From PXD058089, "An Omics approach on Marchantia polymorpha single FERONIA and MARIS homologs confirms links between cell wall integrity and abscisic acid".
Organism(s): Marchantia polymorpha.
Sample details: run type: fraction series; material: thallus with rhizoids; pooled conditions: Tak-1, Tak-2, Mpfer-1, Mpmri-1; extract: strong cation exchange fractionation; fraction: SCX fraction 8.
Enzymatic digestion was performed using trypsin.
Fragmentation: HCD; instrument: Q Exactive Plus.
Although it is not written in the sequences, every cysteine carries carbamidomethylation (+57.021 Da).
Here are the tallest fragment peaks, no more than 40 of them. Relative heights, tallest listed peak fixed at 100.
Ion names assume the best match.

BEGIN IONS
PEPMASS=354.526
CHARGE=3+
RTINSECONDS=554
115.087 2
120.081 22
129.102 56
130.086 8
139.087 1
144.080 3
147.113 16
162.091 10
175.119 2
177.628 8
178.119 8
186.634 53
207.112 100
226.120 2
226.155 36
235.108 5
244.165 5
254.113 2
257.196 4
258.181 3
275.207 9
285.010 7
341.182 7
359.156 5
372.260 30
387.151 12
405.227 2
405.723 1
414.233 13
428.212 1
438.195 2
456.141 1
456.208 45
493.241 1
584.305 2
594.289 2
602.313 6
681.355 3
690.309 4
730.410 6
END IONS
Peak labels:
147.113,y1
275.207,y2
372.260,y3
186.634,y3++
602.313,y5
730.410,y6
414.233,y7++
235.108,b2
690.309,b6
129.102,y1-H2O
130.086,y1-NH3
257.196,y2-H2O
258.181,y2-NH3
178.119,y3-NH3++
584.305,y5-H2O
405.227,y7-H2O++
405.723,y7-NH3++
207.112,a2
226.155,internal-PK
341.182,internal-PKD
359.156,internal-KDD
456.208,internal-PKDD
681.355,internal-PKDDPK
120.081,imm. F
Peptide call: SFPKDDPKK
Confidence: 0.99
Other candidates: nothing close
Mods: none
Molecular formula: C48H76N12O15
Calculated monoisotopic mass: 1060.5553 Da
Explained intensity: 88%
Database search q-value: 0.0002
Protein match: Ribosomal protein L3 (AXG93_461s1200, A0A176VDP4)
Residues: 31-39
Organism: Marchantia polymorpha
Neutral mass: 1060.556 Da